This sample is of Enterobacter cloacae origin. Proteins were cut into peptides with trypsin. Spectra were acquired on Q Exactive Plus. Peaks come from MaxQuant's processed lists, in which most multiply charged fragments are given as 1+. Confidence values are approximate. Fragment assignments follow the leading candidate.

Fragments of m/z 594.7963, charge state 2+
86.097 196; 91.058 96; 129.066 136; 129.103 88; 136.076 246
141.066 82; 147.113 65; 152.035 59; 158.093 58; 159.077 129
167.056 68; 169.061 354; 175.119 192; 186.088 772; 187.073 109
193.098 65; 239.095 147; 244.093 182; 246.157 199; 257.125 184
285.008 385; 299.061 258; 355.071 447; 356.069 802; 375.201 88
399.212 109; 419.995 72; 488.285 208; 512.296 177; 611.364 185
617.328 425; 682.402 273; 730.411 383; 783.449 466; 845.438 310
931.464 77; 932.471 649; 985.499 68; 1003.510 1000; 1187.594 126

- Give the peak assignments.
  175.119 is y1, 246.157 is y2, 375.201 is y3, 488.285 is y4, 617.328 is y5, 730.411 is y6, 845.438 is y7, 932.471 is y8, 1003.510 is y9, 186.088 is b2, 257.125 is b3, 985.499 is y9-18, 169.061 is b2-17, 158.093 is a2, 141.066 is internal AS-18, 159.077 is internal AS, 86.097 is imm. L/I

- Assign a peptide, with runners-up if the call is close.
  * GQASDIEIEAR - almost certain

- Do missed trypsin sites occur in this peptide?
  Zero missed sites.

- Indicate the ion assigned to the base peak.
  Ion y9 is the peak at m/z 1003.510: the last 9 residues (ASDIEIEAR), charge 1+.